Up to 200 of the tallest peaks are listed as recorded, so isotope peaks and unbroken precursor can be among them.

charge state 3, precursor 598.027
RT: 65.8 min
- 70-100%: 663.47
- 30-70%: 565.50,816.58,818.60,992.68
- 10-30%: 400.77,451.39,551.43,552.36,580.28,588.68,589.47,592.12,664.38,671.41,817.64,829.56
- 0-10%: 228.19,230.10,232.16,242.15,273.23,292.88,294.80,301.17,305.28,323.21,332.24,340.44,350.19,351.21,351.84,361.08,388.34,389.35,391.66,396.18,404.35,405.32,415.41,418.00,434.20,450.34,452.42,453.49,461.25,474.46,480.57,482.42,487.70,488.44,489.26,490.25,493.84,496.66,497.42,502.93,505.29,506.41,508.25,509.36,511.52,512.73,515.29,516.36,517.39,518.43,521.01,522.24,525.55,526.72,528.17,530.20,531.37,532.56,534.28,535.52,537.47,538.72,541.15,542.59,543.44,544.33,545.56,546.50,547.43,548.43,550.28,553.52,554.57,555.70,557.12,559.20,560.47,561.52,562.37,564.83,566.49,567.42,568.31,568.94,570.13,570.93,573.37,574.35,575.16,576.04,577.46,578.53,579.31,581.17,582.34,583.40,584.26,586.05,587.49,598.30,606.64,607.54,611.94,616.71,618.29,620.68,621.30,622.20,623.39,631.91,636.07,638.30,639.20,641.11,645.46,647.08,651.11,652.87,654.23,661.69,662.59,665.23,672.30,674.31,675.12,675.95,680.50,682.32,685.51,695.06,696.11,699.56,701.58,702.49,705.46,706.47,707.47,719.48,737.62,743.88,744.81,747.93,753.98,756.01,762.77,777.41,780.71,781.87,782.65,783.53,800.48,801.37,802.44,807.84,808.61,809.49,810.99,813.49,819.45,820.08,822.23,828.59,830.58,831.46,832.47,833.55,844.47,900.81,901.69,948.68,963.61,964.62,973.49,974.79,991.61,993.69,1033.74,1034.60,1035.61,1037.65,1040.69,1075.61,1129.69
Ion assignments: 451.39 -> y1 +K(tmtpro) | 663.47 -> y3 +PD | 800.48 -> y4 +H | 400.77 -> y4^2 | 963.61 -> y5 +Y | 482.42 -> y5^2 | 546.50 -> y6^2 +Q | 695.06 -> y9^2 +LAL | 404.35 -> b1 +(tmtpro)-V | 517.39 -> b2 +L | 701.58 -> b4 +AL | 829.56 -> b5 +Q | 992.68 -> b6 +Y | 1129.69 -> b7 +H | 565.50 -> b7^2 | 671.41 -> b9^2 +PD | 560.47 -> a3 | 592.12 -> prec-18^3 | 405.32 -> b1 iso1 | 452.42 -> y1 iso1 | 518.43 -> b2 iso1 | 664.38 -> y3 iso1 | 702.49 -> b4 iso1 | 801.37 -> y4 iso1 | 830.58 -> b5 iso1 | 964.62 -> y5 iso1 | 993.69 -> b6 iso1
Best match: (tmtpro)-VLALQYHPDK(tmtpro)
Reliability: near certain, 99%
Molecular formula: C71[13C]14H136N16[15N]4O21; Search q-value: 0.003; Neutral mass: 1791.059 Da

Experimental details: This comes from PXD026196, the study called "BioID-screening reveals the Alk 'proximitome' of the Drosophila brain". The specimen is from Drosophila melanogaster. The sample: material: larval brain; extract: streptavidin pull-down of biotinylated proteins. Protease: trypsin. How were the spectra acquired? On Orbitrap Fusion Lumos, using CID. MS2 resolution: low (0.5 m/z tolerance).